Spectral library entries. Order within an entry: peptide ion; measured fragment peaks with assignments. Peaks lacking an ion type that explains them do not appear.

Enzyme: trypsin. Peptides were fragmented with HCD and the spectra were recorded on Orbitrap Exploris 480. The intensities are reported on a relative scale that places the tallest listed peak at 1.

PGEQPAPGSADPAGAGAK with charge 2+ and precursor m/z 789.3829
101.071[0.062] imm Q
129.102[0.075] y1-H2O
130.087[0.032] y1-NH3
147.113[0.066] y1
155.081[0.152] b2
187.072[0.047] internal GE
218.150[0.027] y2
226.118[0.027] internal QP
256.129[0.031] a3
258.109[0.085] internal EQ
275.171[0.090] y3
284.124[0.323] b3
297.156[0.029] internal QPA
315.130[0.109] internal GEQ
346.209[0.050] y4
384.188[0.141] a4
394.172[0.060] b4-H2O
403.230[0.082] y5
412.183[0.888] b4
425.214[0.034] internal PAGAGA
428.177[0.068] internal PGSAD
499.749[0.179] y12++
509.236[0.078] b5
535.264[0.027] y13++
552.278[0.045] a6
562.262[0.046] b6-H2O
563.246[0.050] b6-NH3
571.320[0.860] y7
580.272[0.286] b6
583.794[0.044] y14++
638.817[0.102] y15-H2O++
647.823[0.032] y15++
686.345[0.064] y8
757.388[0.076] y9
780.380[0.058] precursor-H2O++
780.873[0.088] precursor-NH3++
844.416[0.044] y10
892.413[0.048] b10
901.439[0.075] y11
998.490[0.944] y12
1007.443[0.230] b11
1069.529[0.137] y13
1148.568[0.026] y14-H2O
1166.580[1.000] y14
1277.611[0.034] y15-NH3
Reliability: 99%

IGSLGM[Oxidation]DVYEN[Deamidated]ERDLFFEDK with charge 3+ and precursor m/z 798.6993
120.081[0.389] imm F
129.102[0.296] y1-H2O
130.086[0.166] y1-NH3
136.076[0.543] imm Y
143.118[0.174] a2
147.113[0.378] y1
171.113[0.568] b2
240.134[0.445] b3-H2O
258.144[0.692] b3
262.140[0.440] y2
538.251[0.164] y4
599.790[0.778] y9++
657.304[0.223] y10++
803.356[0.447] y12++
852.891[0.334] y13++
910.404[0.437] y14++
980.432[0.544] y16-CH4SO++
983.921[0.228] y15++
1012.432[1.000] y16++
1068.972[0.153] y17++
1109.003[0.227] y19-CH4SO++
1141.002[0.430] y19++
1198.573[0.400] y9
Reliability: 98%

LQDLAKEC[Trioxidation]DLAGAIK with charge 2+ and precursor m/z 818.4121
101.071[0.038] imm Q
129.102[0.236] y1-H2O
130.086[0.127] y1-NH3
147.113[0.400] y1
185.128[0.039] internal LA
200.140[0.043] internal AK
201.123[0.063] internal DL-CO
225.123[0.079] b2-NH3
229.118[0.039] internal DL
242.150[0.309] b2
244.093[0.106] internal QD
260.197[0.311] y2
300.155[0.070] internal DLA
313.187[0.047] internal LAGA
331.234[0.186] y3
340.150[0.054] b3-NH3
357.177[0.503] b3
388.255[1.000] y4
428.214[0.123] internal QDLA
442.266[0.084] y5-NH3
459.293[0.707] y5
470.261[0.113] b4
513.304[0.052] a5
524.166[0.036] internal KEC[Trioxidation]D
541.298[0.126] b5
572.377[0.284] y6
669.393[0.071] b6
687.404[0.240] y7
780.427[0.050] b7-H2O
798.436[0.172] b7
838.396[0.117] y8
949.428[0.071] b8
967.439[0.040] y9
1064.457[0.137] b9
1095.536[0.214] y10
1166.572[0.228] y11
1177.545[0.042] b10
1248.578[0.044] b11
1279.656[0.085] y12
1376.642[0.047] b13
1394.684[0.166] y13
Reliability: 90%

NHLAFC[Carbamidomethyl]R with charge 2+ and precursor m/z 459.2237
110.071[0.624] imm H
120.081[0.170] imm F
158.092[0.108] y1-NH3
175.119[0.369] y1
224.114[0.137] a2
235.083[0.571] b2-NH3
252.109[0.728] b2
348.166[0.078] b3-NH3
365.194[0.142] b3
402.203[0.263] y6++
450.710[0.269] precursor-NH3++
482.217[0.138] y3
553.255[0.858] y4
666.339[1.000] y5
Reliability: 98%

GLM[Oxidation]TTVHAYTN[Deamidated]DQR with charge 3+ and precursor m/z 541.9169
101.071[0.074] imm Q
110.071[0.182] imm H
136.076[1.000] imm Y
143.118[0.708] a2
171.113[0.198] b2
175.119[0.121] y1
303.178[0.372] y2
380.145[0.063] internal YTN[Deamidated]
418.208[0.042] y3
456.243[0.068] b5-CH4SO
503.223[0.154] y8++
533.231[0.037] y4
603.281[0.049] y10++
634.279[0.094] y5
644.800[0.037] y11-H2O++
653.805[0.115] y11++
695.324[0.109] y12-CH4SO++
718.316[0.055] y12-H2O++
727.323[0.166] y12++
797.342[0.139] y6
868.379[0.193] y7
1005.439[0.167] y8
Reliability: 99%

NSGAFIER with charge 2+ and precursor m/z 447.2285
102.055[0.100] imm E
120.081[0.358] imm F
158.092[0.092] y1-NH3
174.087[0.469] a2
175.119[0.576] y1
184.072[0.070] b2-H2O
202.082[0.379] b2
259.104[0.115] b3
282.661[0.083] y4++
304.161[0.213] y2
417.246[0.436] y3
564.314[0.681] y4
635.351[0.353] y5
692.373[1.000] y6
779.406[0.317] y7
Reliability: 99%